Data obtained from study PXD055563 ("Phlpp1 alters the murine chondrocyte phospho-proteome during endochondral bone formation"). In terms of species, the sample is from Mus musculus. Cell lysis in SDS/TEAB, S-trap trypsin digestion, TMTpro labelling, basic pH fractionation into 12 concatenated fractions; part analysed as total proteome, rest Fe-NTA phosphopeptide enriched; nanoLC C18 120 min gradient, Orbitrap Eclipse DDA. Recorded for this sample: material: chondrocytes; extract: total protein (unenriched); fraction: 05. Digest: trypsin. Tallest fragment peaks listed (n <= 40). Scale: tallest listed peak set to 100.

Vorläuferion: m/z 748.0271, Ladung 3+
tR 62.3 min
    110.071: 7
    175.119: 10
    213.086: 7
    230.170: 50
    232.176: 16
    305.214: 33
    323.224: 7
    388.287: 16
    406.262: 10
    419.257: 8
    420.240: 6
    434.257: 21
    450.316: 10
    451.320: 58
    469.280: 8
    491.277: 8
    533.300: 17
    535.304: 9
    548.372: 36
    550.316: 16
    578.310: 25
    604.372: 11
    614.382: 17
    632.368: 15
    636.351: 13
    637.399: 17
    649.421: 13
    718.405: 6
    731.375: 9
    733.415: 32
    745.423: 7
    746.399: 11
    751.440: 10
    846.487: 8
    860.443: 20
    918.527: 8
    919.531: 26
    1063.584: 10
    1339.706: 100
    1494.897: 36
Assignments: 451.320 = y1, 614.382 = y2, 745.423 = y3, 419.257 = b1, 533.300 = b2, 632.368 = b3, 733.415 = b4, 604.372 = a3, 305.214 = cleaved tag
Matches:
  (tmtpro)-NNVTPDM(ox)M(ox)EEMYK(tmtpro), probability 0.95
PTMs: a TMTpro tag on the N-terminus, oxidation on M7, oxidation on M8 and a TMTpro tag on K13 | Theoretical neutral mass: 2241.0613 Da | Matched intensity: 27% | Bonds covered: 7 of 12 | Protein match: Large ribosomal subunit protein uL18 (Rpl5, P47962) | Protein positions: 229-241 | Observed mass: 2241.059 Da | Residues the ladder does not order: P5-E10
Another precursor seems to contribute: (tmtpro)-EGSPANWK(tmtpro)/2 at m/z 748.92, with 491.277 = b2, 578.310 = b3, 637.399 = y2, 746.399 = b5, 751.440 = y3, 860.443 = b6, 919.531 = y5, 1063.584 = y7